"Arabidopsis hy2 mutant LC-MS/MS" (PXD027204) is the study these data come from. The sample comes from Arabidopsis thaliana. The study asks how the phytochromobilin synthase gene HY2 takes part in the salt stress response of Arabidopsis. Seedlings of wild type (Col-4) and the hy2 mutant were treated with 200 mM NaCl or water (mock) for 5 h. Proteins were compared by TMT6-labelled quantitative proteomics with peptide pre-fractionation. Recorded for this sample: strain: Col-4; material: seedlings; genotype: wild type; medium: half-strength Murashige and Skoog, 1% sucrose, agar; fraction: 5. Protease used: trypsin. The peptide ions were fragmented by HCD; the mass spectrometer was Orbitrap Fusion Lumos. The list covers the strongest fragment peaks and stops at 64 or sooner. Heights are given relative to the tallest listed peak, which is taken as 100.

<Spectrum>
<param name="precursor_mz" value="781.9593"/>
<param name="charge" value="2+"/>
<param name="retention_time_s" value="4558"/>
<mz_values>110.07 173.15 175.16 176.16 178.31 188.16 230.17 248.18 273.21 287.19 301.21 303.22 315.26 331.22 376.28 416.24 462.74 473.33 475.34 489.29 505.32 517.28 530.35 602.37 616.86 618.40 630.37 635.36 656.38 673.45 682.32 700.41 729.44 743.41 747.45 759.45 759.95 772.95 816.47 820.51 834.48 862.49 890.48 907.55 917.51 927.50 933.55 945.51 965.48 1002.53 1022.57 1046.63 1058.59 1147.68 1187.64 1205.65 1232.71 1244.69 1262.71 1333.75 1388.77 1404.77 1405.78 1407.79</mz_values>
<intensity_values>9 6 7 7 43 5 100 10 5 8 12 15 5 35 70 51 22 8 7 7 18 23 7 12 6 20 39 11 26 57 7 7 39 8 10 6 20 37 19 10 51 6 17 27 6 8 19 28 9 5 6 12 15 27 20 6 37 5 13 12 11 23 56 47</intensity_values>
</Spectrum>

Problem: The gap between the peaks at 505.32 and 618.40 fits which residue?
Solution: Gap of 113.08 observed, consistent with residue mass 113.08 for leucine or isoleucine (L/I).

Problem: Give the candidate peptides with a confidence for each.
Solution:
1) [TMT6plex]-ADTLVSEIEK[TMT6plex] (prob. 0.99)

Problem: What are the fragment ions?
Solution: {"y1": 376.28, "y2": 505.32, "y3": 618.40, "y4": 747.45, "y5": 834.48, "y6": 933.55, "y7": 1046.63, "y8": 1147.68, "y9": 1262.71, "b1": 301.21, "b2": 416.24, "b3": 517.28, "b4": 630.37, "b5": 729.44, "b6": 816.47, "b7": 945.51, "b8": 1058.59, "b9": 1187.64, "y9-H2O": 1244.69, "b7-H2O": 927.50, "a1": 273.21, "a3": 489.29, "a4": 602.37, "a7": 917.51, "precursor-H2O++": 772.95, "intact tag": 230.17}
Likely co-fragmented peptide: [TMT6plex]-TPLDSFPTVK[TMT6plex] (2+), giving y2 475.34, b4 656.38, y4 673.45, b5 743.41, y5 820.51, b6 890.48, y6 907.55, y7 1022.57, y9 1232.71